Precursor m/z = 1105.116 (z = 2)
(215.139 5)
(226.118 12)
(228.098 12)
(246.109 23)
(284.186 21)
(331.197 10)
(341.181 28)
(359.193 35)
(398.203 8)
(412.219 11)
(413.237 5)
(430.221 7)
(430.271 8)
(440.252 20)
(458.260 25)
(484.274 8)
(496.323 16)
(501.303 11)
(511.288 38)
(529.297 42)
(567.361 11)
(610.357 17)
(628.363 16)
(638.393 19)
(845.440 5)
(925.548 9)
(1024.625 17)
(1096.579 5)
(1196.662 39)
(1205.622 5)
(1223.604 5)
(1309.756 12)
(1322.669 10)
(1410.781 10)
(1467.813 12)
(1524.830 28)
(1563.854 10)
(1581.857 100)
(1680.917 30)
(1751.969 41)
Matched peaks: y4 496.323 | y5 +A 567.361 | y6 +A 638.393 | y9 +STV 925.548 | y10 +V 1024.625 | y12 +GD 1196.662 | y13 +I 1309.756 | y14 +T 1410.781 | y15 +G 1467.813 | y16 +G 1524.830 | y17 +G 1581.857 | y18 +V 1680.917 | y19 +A 1751.969 | b3 +SGT 246.109 | b4 +L 359.193 | b5 +V 458.260 | b6 +A 529.297 | b7 +V 628.363 | y17-H2O 1563.854 | b3-H2O 228.098 | b4-H2O 341.181 | b5-H2O 440.252 | b6-H2O 511.288 | b7-H2O 610.357 | a4 331.197 | a6 501.303 | internal TL 215.139
Leading candidate: SGTLVAVGGGTIGDVSTVAAHVLK
Est. probability: 0.99
Calculated mass: 2208.2114 Da
Explained intensity: 85%
Backbone bonds with an ion: 15 of 23
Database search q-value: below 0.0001
From protein: 3-dehydroquinate synthase (MXAN_3521, Q1D6K8)
Protein positions: 55-78
Order not fixed by the main ion series: S1-T3, G13-D14, S16-V18, H21-K24

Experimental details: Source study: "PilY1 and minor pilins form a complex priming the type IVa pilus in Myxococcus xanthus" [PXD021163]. This one is from Myxococcus xanthus DK 1622. Conditions of this sample: strain: DK1622 derivative. The proteins had been digested by trypsin. The instrument used was Q Exactive.